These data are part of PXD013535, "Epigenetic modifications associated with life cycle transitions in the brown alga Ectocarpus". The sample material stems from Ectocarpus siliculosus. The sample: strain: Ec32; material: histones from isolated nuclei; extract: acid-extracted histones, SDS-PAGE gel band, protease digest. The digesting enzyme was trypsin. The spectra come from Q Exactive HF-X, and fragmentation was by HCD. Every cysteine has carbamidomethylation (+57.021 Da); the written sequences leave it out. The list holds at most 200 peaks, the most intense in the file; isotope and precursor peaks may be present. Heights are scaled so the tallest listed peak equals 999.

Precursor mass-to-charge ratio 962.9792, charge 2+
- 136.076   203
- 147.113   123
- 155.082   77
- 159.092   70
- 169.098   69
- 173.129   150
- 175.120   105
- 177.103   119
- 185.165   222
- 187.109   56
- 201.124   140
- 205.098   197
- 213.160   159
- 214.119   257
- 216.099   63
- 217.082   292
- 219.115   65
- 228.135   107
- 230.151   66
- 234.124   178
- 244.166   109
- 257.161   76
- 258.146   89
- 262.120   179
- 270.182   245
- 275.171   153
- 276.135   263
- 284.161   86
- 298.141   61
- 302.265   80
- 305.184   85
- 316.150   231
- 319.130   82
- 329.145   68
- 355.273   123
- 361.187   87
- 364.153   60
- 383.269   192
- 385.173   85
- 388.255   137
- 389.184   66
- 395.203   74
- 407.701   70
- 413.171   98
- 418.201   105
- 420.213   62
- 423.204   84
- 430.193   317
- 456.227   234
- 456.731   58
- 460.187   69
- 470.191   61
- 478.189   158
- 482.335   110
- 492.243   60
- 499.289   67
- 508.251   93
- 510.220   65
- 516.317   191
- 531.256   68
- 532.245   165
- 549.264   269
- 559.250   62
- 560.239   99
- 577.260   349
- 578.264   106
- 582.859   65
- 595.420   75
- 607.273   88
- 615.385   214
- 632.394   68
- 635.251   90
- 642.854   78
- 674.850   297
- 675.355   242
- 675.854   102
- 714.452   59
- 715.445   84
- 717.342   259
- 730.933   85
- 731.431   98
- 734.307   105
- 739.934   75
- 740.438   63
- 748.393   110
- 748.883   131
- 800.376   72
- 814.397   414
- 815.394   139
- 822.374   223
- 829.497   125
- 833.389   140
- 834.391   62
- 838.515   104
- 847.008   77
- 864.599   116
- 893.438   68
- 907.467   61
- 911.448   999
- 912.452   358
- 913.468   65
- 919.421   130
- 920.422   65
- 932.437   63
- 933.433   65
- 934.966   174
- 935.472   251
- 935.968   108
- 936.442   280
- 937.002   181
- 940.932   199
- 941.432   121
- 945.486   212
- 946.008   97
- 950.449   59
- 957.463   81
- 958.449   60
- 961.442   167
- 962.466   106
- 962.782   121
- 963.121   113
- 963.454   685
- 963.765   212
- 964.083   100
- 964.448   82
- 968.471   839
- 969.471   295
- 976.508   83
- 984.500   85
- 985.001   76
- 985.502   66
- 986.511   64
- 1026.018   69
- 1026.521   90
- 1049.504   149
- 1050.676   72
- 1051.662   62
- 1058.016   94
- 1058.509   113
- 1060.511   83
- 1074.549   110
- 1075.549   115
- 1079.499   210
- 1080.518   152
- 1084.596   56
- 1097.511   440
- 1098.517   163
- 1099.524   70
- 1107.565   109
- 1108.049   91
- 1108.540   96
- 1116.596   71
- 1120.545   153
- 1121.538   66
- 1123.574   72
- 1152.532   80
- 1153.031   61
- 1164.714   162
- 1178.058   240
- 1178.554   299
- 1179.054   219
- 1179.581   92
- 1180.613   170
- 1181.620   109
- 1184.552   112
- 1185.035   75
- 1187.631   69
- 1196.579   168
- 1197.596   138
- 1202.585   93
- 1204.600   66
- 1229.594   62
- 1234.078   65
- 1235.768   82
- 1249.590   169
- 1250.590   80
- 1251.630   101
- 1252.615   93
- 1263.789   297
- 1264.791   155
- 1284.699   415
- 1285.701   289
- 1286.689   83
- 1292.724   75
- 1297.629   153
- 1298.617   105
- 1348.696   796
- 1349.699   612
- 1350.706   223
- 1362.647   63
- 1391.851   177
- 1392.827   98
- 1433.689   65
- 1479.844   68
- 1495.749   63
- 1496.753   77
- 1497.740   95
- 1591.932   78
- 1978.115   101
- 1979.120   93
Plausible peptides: {"TDVNFPAGFM(+15.99)DVVQIQK": "firm"}
Modified residues: oxidation on M10; Error: +2.0 ppm; Intensity explained: 26%; Bond coverage: 14 of 16; Source protein: 40S ribosomal protein S4 (Esi_0162_0045, D7FLZ5); Residues: 78-94; Organism: Ectocarpus siliculosus; Neutral mass: 1923.944 Da
Fragment annotation: 147.113 is y1 +K, 275.171 is y2 +Q, 388.255 is y3 +I, 516.317 is y4 +Q, 615.385 is y5 +V, 714.452 is y6 +V, 976.508 is y8 +M(+15.99)D, 1123.574 is y9 +F, 1180.613 is y10 +G, 1251.630 is y11 +A, 1348.696 is y12 +P, 674.850 is y12++, 1495.749 is y13 +F, 748.393 is y13++, 217.082 is b2 +TD, 316.150 is b3 +V, 430.193 is b4 +N, 577.260 is b5 +F, 257.161 is y2-H2O, 258.146 is y2-NH3, 499.289 is y4-NH3, 1284.699 is y12-CH4SO, 642.854 is y12-CH4SO++, 298.141 is b3-H2O, 413.171 is b4-NH3, 559.250 is b5-H2O, 560.239 is b5-NH3, 549.264 is a5, 276.135 is int. AGF, 329.145 is int. DVN, 361.187 is int. VNF, 635.251 is int. PAGFM(+15.99)D, 578.264 is b5 isotope, 675.355 is y12++ isotope, 675.854 is y12++ 2nd isotope, 1181.620 is y10 isotope, 1285.701 is y12-CH4SO isotope, 1349.699 is y12 isotope, 1350.706 is y12 2nd isotope, 1496.753 is y13 isotope
Probable second peptide in the scan: VLGLVLLRGENVQSLTVEGPPPAEDTGK, charge 3, m/z 963.53; its peaks: 213.160 is b2, 270.182 is b3, 305.184 is y3, 482.335 is b5, 595.420 is b6, 717.342 is y7, 814.397 is y8, 864.599 is b8, 911.448 is y9, 968.471 is y10, 1097.511 is y11, 1164.714 is b11, 1196.579 is y12, 1297.629 is y13, 1497.740 is y15